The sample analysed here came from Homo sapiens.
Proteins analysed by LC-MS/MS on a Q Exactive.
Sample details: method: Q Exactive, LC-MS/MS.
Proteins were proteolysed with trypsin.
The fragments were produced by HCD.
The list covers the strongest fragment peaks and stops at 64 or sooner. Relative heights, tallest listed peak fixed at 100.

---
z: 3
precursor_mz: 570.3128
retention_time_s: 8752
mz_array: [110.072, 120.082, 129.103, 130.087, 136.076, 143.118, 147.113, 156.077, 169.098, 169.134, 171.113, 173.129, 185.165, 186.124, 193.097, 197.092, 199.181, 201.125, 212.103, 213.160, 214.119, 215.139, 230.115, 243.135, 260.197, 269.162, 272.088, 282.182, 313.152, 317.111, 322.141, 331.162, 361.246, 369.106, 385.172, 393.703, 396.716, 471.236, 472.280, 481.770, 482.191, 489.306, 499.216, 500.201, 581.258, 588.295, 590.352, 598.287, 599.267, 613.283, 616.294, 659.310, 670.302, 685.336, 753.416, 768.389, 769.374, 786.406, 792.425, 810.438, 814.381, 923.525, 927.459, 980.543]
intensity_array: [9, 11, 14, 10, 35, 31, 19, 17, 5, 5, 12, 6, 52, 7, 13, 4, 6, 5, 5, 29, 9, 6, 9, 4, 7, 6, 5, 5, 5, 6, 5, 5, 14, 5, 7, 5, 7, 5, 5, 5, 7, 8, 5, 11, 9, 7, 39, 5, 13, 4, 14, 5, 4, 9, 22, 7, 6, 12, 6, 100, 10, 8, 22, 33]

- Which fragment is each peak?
  y1-H2O+: 129.10
y1-NH3+: 130.09
imm Y: 136.08
int(IG-CO): 143.12
y1+: 147.11
int(IG): 171.11
int(SL-CO): 173.13
a2+: 186.12
b2-NH3+: 197.09
int(SL): 201.13
int(TQ-H2O): 212.10
b2+: 214.12
int(TL): 215.14
int(TQ): 230.12
y2+: 260.20
int(TQT-H2O): 313.15
int(NN[Deamidated]S): 317.11
int(GYT): 322.14
int(TQT): 331.16
y3+: 361.25
y7-H2O++: 396.72
y4-NH3+: 472.28
y9-H2O++: 481.77
y4+: 489.31
y5+: 590.35
b6-H2O+: 598.29
b6-NH3+: 599.27
b6+: 616.29
y6+: 753.42
b8-H2O+: 768.39
b8-NH3+: 769.37
b8+: 786.41
y7-H2O+: 792.43
y7+: 810.44
y8+: 923.53
y9+: 980.54

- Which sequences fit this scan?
  VNN[Deamidated]SSLIGLGYTQTLK
Est. probability: 0.95